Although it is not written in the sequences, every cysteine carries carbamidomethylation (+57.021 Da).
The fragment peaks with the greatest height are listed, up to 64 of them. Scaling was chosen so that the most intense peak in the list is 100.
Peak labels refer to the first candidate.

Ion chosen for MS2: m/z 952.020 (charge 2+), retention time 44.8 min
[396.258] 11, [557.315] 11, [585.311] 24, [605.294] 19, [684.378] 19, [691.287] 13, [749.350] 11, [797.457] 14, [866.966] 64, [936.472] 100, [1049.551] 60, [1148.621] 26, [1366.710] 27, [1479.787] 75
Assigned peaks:
y8: 936.472
y9 +L: 1049.551
y10 +V: 1148.621
y11 +W[Dioxidation]: 1366.710
y12 +L: 1479.787
y15 2+ +PGV: 866.966
int PGVLW[Dioxidation]V: 684.378
Matches:
  GLPGVLW[Dioxidation]VLPDSYIDVK 40%
Neutral mass: 1902.025 Da

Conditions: The sample was sourced from Arabidopsis thaliana. The digesting enzyme was trypsin. The measurements were made on Q Exactive.